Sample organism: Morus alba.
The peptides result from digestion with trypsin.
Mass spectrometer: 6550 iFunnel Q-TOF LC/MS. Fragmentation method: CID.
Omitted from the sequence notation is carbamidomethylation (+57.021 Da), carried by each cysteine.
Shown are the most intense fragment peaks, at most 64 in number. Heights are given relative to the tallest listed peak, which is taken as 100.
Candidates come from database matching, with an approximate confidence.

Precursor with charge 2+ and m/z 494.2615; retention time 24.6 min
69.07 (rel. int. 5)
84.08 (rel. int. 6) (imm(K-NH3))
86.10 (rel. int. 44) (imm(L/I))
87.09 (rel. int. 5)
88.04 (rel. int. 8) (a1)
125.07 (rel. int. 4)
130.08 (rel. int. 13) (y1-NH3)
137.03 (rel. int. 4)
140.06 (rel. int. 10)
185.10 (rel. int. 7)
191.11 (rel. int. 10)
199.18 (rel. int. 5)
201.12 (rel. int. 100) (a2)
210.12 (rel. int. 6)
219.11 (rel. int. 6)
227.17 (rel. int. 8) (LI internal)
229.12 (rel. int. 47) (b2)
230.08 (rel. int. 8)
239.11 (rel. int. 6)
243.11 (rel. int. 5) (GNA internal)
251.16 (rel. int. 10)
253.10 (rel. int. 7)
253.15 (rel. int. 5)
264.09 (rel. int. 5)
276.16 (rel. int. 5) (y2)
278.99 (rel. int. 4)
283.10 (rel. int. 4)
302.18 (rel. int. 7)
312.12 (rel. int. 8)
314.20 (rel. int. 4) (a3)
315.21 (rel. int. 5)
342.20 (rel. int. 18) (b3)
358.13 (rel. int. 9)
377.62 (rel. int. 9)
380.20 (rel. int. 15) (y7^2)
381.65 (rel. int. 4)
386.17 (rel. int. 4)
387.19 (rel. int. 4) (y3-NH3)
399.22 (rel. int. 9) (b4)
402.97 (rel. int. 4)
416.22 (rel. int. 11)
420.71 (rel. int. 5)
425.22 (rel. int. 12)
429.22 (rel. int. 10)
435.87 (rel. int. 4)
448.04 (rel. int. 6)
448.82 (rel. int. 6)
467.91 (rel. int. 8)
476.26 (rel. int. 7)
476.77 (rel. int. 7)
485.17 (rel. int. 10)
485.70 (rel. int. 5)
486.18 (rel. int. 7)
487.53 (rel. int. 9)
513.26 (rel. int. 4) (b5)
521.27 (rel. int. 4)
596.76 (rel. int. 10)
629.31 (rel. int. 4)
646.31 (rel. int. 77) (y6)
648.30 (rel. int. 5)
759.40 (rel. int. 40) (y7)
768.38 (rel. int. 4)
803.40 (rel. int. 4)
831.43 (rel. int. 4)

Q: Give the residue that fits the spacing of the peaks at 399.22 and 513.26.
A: Subtraction gives 114.04, which matches the residue mass of asparagine (N) (114.04).

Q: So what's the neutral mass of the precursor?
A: Computed: 986.508 Da. Method: (m/z − 1.00728) × 2.

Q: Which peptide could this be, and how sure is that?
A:
  DLIGNAQEK [highly likely, 95%]